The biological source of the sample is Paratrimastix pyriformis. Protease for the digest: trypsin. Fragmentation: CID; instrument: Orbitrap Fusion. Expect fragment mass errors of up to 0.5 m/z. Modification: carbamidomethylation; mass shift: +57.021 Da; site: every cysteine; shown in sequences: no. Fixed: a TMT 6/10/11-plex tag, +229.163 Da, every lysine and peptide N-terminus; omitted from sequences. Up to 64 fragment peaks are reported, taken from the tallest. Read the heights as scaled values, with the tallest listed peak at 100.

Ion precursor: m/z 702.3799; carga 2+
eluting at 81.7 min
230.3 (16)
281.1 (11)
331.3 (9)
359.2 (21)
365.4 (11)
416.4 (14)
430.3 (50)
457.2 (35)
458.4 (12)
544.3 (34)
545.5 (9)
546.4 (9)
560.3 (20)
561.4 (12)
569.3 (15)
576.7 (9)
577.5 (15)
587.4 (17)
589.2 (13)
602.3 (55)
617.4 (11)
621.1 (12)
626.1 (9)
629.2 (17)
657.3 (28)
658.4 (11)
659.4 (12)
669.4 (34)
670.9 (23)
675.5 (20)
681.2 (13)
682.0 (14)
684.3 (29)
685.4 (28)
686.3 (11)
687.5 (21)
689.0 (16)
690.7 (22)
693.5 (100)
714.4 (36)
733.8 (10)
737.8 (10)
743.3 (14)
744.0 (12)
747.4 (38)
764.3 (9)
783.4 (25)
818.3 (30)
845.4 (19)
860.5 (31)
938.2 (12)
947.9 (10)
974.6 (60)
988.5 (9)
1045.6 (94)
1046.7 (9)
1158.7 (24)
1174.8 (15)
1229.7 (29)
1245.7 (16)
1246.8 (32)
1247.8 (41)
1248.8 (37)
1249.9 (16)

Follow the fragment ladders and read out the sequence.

With m/z 702.3799 and charge 2+, the precursor has a neutral mass of 1402.745 Da.

Reading the y ions from the C-terminus, with water plus a proton (19.018) as the start:
y? 430.3: +411.3 = residues not identified by this step
y? 747.4: +317.1 = tentatively M + W, order unknown
y? 860.5: +113.1 = L/I
y? 988.5: +128.0 = Q
y? 1045.6: +57.1 = G
What is left from the last y ion to MH+: 358.2 = E with the terminal +229.16

Starting from a proton (1.007), the b series reads from the N-terminus:
b? 416.4: +415.4 = tentatively W, or A + D, or E + G, or S + V, after taking off the terminal +229.16, order unknown
b? 544.3: +127.9 = Q
b? 657.3: +113.0 = L/I
b? 714.4: +57.1 = G
b? 845.4: +131.0 = M
b? 974.6: +129.2 = E
b? 1158.7: +184.1 = tentatively A + L/I, or P + S, order unknown
b? 1229.7: +71.0 = A
Taking water and the last b ion from MH+ leaves 156.0 = R

Reading, N- to C-terminus: EGQLGME[184.1]AR (unresolved stretches are given as masses). L is written for L/I.

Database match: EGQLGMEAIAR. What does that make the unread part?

AI weighs 184.121, for the gap of 184.1.
Whole peptide: calculated 1402.744 Da, measured 1402.745.

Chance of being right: 99%
Peak annotations: 331.3 a1; 359.2 y3 or b1; 416.4 b2; 430.3 y4; 544.3 b3; 657.3 b4; 658.4 b4 M+1; 693.5 prec-H2O²⁺; 714.4 b5; 747.4 y7; 845.4 b6; 860.5 y8; 974.6 b7; 988.5 y9; 1045.6 y10; 1046.7 y10 M+1; 1158.7 b9; 1229.7 b10